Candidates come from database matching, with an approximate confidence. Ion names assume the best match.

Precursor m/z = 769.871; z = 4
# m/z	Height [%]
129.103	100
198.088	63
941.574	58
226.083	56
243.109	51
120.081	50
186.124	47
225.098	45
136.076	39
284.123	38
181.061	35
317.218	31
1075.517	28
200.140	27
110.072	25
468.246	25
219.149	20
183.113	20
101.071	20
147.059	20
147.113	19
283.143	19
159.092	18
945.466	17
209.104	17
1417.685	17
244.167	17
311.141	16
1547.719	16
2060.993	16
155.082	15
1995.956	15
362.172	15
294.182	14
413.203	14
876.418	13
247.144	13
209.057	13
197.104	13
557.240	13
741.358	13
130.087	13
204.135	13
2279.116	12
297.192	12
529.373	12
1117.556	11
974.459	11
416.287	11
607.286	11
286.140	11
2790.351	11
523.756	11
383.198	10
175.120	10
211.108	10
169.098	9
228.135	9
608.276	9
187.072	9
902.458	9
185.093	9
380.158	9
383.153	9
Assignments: {"101.071": "a1", "159.092": "Imm-W", "225.098": "b2-H2O", "226.083": "b2-NH3", "243.109": "b2", "284.123": "int(PGE)", "286.140": "int(GEV)", "297.192": "int(PAK)", "317.218": "y3", "380.158": "b4-NH3", "413.203": "int(PSLD)", "416.287": "y4", "529.373": "y5", "557.240": "int(PGEVC[+71.0371])", "607.286": "b6-H2O", "941.574": "y9", "945.466": "y26³⁺", "1417.685": "y26²⁺"}
Hits:
1. QNPGEVC(pam)PAKWEEGGETLTPSLDLVGKI plus a calcium ion in place of two protons (+37.947 Da), site not determined 0.40
Observed mass: 3075.455 Da

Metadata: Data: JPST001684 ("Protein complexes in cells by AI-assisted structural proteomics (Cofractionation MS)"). The sample was prepared from Bacillus subtilis subsp. subtilis str. 168. Experimental condition: strain: 168. Digestion: trypsin. The mass spectrometer used for acquisition was Q Exactive.